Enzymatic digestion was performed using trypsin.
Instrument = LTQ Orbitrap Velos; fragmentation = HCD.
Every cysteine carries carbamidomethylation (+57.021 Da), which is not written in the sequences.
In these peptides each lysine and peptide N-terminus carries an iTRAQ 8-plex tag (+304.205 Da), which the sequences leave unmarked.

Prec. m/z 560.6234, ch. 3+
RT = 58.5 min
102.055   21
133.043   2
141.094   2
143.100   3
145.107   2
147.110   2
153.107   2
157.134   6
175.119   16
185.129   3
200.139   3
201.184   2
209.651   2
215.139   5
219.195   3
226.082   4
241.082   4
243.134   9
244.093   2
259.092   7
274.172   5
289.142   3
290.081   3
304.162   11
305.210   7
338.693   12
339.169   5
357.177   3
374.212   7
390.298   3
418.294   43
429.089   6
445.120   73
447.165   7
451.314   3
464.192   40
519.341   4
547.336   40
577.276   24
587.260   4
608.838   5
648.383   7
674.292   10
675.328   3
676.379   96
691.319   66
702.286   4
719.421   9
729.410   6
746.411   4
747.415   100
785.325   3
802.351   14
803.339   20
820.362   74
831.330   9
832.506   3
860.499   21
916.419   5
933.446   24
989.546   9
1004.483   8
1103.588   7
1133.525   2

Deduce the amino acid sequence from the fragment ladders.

The 3+ precursor at m/z 560.6234 corresponds to a neutral mass of 1678.848 Da.

y fragments, read from the C-terminus, starting with one water and one proton (19.018):
y1 175.119: +156.101 = R
y2 304.162: +129.043 = E
y3 464.192: +160.030 = C(+57.02)
y4 577.276: +113.084 = L/I
y5 691.319: +114.043 = N
y6 820.362: +129.043 = E
y7 933.446: +113.084 = L/I
y8 1004.483: +71.037 = A
y9 1133.525: +129.042 = E
Final y -> MH+: 546.33 = possibly E + L/I, after taking off the terminal +304.21

In the b series, reading runs from the N-terminus and begins at a proton (1.007):
b1 418.294: +417.287 = L/I with the terminal +304.21
b2 547.336: +129.042 = E
b3 676.379: +129.043 = E
b4 747.415: +71.036 = A
b5 860.499: +113.084 = L/I
b6 989.546: +129.047 = E
b7 1103.588: +114.042 = N

The peptide LEEALENLCER is the match, with a theoretical mass of 1678.850 Da. Telling L from I takes more than these masses.

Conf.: 99%
Annotated peaks:
* 175.119 = y1
* 304.162 = y2
* 464.192 = y3
* 577.276 = y4
* 289.142 = y4++
* 691.319 = y5
* 820.362 = y6
* 933.446 = y7
* 1004.483 = y8
* 1133.525 = y9
* 418.294 = b1
* 547.336 = b2
* 676.379 = b3
* 747.415 = b4
* 860.499 = b5
* 989.546 = b6
* 1103.588 = b7
* 447.165 = y3-NH3
* 674.292 = y5-NH3
* 802.351 = y6-H2O
* 803.339 = y6-NH3
* 916.419 = y7-NH3
* 729.410 = b4-H2O
* 390.298 = a1
* 519.341 = a2
* 648.383 = a3
* 719.421 = a4
* 832.506 = a5
* 157.134 = int AL-CO
* 185.129 = int AL
* 215.139 = int LE-CO
* 226.082 = int EN-H2O
* 241.082 = int EE-H2O
* 243.134 = int LE
* 244.093 = int EN
* 259.092 = int EE
* 290.081 = int CE
* 339.169 = int LEN-H2O
* 357.177 = int LEN
* 102.055 = imm. E
* 133.043 = imm. C(cam)
* 305.210 = cleaved tag